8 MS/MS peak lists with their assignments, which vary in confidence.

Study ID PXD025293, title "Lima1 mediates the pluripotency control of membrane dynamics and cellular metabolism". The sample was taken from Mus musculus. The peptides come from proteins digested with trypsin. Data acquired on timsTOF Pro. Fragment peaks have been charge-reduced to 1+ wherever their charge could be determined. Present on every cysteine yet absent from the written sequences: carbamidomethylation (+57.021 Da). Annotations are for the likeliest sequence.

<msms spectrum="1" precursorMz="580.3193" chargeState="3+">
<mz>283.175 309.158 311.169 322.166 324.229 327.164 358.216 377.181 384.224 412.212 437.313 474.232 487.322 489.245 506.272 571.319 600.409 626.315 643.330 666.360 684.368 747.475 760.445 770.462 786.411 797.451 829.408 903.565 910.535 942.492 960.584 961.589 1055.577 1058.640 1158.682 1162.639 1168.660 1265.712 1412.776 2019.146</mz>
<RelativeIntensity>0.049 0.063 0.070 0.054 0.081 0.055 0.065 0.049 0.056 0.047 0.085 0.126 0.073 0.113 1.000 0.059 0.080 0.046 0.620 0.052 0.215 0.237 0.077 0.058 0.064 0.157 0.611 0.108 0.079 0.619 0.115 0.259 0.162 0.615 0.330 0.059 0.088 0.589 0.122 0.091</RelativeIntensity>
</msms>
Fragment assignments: 829.408 = y7 | 942.492 = y8 +L | 1055.577 = y9 +L | 1265.712 = y11 +LP | 474.232 = b4 | 684.368 = b6 +LP | 797.451 = b7 +L | 910.535 = b8 +L | 666.360 = b6-H2O | 324.229 = int LPL | 437.313 = int LPLL
Candidate: RTTDLPLLDMHTVAR
Chance of being right: 80%
Runners-up: RTTDPLLLDMHTVAR (prob. 5%); other (prob. 15%)
Neutral mass: 1737.936 Da

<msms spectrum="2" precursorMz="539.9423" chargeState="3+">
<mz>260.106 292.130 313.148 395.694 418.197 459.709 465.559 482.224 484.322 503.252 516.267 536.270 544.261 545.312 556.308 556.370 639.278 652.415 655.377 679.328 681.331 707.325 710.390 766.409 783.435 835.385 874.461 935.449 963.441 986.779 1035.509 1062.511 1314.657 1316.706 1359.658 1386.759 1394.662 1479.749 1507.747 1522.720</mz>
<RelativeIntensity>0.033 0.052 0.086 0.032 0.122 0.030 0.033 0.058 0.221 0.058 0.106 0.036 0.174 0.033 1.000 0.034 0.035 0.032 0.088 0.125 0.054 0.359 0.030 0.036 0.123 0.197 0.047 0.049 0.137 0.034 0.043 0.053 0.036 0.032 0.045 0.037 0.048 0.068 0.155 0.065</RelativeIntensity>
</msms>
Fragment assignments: 835.385 = y7 | 418.197 = y7^2 | 963.441 = y8 +Q | 482.224 = y8^2 | 655.377 = b6 | 783.435 = b7 +Q | 1359.658 = y12-NH3 | 766.409 = b7-NH3
Candidate: LQQALTQLQSACEK
Chance of being right: 60%
Runners-up: other (prob. 40%)
Neutral mass: 1616.805 Da

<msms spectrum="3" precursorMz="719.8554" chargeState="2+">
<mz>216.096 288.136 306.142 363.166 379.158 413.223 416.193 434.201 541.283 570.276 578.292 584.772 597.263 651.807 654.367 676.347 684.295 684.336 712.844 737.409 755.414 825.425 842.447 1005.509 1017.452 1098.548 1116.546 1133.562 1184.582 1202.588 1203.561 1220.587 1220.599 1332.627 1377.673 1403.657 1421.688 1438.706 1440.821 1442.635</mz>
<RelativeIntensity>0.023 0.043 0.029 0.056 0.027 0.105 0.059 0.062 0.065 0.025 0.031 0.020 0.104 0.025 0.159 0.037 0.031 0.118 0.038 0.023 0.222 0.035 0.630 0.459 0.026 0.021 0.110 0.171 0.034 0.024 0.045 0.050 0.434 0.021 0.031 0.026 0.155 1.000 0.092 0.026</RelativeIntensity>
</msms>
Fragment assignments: 413.223 = y3 +THR | 541.283 = y4 +Q | 654.367 = y5 +L | 755.414 = y6 +T | 842.447 = y7 +S | 1005.509 = y8 +Y | 1133.562 = y9 +Q | 1220.599 = y10 +S | 684.336 = y11^2 +F | 306.142 = b3 +AFS | 434.201 = b4 +Q | 597.263 = b5 +Y | 684.295 = b6 +S | 737.409 = y6-H2O | 825.425 = y7-NH3 | 1116.546 = y9-NH3 | 1202.588 = y10-H2O | 1203.561 = y10-NH3 | 288.136 = b3-H2O | 416.193 = b4-H2O | 1438.706 = prec | 216.096 = int SQ | 363.166 = int FSQ | 379.158 = int SQY
Candidate: AFSQYSTLQTHR
Chance of being right: 99%
Runners-up: none
PTMs: none
Neutral mass: 1437.696 Da

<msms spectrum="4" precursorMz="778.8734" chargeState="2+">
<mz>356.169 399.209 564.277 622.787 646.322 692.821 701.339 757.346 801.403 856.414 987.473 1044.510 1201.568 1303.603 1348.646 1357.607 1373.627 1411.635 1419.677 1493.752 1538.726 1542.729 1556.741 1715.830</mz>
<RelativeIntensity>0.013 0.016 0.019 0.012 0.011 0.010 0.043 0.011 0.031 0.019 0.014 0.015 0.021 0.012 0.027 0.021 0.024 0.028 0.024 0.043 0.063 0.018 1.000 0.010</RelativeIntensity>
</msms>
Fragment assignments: 564.277 = y5 | 701.339 = y6 +H | 1201.568 = y11 | 1348.646 = y12 +F | 1419.677 = y13 +A | 356.169 = b3 +HAF | 757.346 = b7 | 856.414 = b8 +V | 1556.741 = prec
Candidate: HAFGCALVHSSGWK
Chance of being right: 90%
Runners-up: none
PTMs: only the fixed ones
Source protein: Zinc phosphodiesterase ELAC protein 2 (Elac2, Q80Y81)
Location: 643-656
Neutral mass: 1555.732 Da

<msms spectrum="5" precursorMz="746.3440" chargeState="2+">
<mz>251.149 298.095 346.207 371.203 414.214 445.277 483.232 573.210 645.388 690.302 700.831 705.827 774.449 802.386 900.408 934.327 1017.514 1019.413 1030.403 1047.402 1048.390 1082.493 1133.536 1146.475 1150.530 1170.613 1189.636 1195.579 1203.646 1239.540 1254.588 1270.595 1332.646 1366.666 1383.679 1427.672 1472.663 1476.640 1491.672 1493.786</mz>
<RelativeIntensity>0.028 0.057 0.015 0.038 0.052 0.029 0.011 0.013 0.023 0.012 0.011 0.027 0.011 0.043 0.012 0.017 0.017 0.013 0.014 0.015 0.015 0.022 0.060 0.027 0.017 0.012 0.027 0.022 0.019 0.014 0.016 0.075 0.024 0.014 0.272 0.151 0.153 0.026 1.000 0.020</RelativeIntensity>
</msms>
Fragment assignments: 346.207 = y3 +QAK | 445.277 = y4 +V | 645.388 = y6 +SI | 774.449 = y7 +E | 298.095 = b2 +CH | 934.327 = b7 | 1047.402 = b8 +I | 1146.475 = b9 +V | 1019.413 = a8 | 1491.672 = prec
Candidate: CHLCM(+15.99)ESIVQAK
Chance of being right: 90%
Runners-up: none
PTMs: oxidation on M5
Source protein: Ankyrin repeat domain-containing protein 17 (Ankrd17, Q99NH0)
Location: 1430-1441
Neutral mass: 1490.673 Da

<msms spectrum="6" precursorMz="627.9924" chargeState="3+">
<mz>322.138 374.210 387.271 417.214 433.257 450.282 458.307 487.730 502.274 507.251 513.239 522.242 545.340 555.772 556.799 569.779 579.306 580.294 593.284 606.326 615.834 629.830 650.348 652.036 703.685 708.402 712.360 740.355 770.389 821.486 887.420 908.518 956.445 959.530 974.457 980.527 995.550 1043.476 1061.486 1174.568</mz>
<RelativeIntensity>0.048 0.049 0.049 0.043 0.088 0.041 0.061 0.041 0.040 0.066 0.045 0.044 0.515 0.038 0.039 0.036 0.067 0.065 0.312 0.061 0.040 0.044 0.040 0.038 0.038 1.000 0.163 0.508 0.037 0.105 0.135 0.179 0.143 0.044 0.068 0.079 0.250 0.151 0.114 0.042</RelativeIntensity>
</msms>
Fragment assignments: 387.271 = y3 +LVR | 458.307 = y4 +A | 545.340 = y5 +S | 708.402 = y6 +Y | 821.486 = y7 +L | 908.518 = y8 +S | 995.550 = y9 +S | 433.257 = b3 +RLY | 593.284 = b4 +C | 740.355 = b5 +F | 887.420 = b6 +F | 974.457 = b7 +S | 487.730 = b7^2 | 1061.486 = b8 +S | 1174.568 = b9 +L | 956.445 = b7-H2O | 1043.476 = b8-H2O | 522.242 = b8-H2O^2 | 712.360 = a5 | 322.138 = int FSS
Candidate: RLYCFFSSLYSALVR
Chance of being right: 99%
Runners-up: none
PTMs: only the fixed ones
Source protein: 18S rRNA (guanine-N(7))-methyltransferase (Bud23, Q9CY21)
Location: 141-155
Neutral mass: 1880.955 Da

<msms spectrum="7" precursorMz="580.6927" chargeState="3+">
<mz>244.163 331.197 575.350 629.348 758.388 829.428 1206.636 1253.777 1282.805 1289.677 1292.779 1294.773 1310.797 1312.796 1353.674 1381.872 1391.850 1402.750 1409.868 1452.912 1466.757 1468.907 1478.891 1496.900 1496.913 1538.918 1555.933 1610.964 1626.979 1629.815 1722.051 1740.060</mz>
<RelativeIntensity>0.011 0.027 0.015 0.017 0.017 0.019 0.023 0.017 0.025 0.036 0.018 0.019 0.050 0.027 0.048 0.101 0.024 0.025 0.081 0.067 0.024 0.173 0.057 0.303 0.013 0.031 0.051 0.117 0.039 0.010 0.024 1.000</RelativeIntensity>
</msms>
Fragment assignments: 244.163 = y2 +PK | 331.197 = y3 +S | 1555.933 = y14 | 1626.979 = y15 +A | 1253.777 = b11 | 1310.797 = b12 +G | 1409.868 = b13 +V | 1496.900 = b14 +S | 1538.918 = y14-NH3 | 1292.779 = b12-H2O | 1391.850 = b13-H2O | 1478.891 = b14-H2O | 1282.805 = a12 | 1381.872 = a13 | 1468.907 = a14 | 1740.060 = prec
Candidate: LAFVIRIRGINGVSPK
Chance of being right: 90%
Runners-up: none
PTMs: none
Source protein: Large ribosomal subunit protein uL30 (Rpl7, P14148)
Location: 111-126
Neutral mass: 1739.056 Da

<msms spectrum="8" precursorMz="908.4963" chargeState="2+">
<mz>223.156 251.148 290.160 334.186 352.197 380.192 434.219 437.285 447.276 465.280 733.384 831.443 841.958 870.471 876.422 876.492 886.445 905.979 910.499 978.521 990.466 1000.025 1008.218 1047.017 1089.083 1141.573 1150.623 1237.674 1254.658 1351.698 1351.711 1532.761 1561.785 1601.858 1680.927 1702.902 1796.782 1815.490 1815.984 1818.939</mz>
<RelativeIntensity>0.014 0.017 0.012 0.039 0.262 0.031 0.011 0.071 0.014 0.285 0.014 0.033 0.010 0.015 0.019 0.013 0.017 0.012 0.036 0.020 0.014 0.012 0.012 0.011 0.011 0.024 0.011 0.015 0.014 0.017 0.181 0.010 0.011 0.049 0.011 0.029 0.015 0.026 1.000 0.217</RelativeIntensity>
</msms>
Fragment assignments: 831.443 = y7 | 978.521 = y8 +F | 1141.573 = y9 +Y | 1254.658 = y10 +L | 1351.711 = y11 +P | 1601.858 = y13 +HI | 1702.902 = y14 +T | 352.197 = b3 +ITH | 465.280 = b4 +I | 334.186 = b3-H2O | 437.285 = a4 | 1815.984 = prec
Candidate: ITHIPLYFVNAQFPR
Chance of being right: 99%
Runners-up: none
PTMs: none
Source protein: Aladin (Aaas, P58742)
Location: 479-493
Neutral mass: 1814.978 Da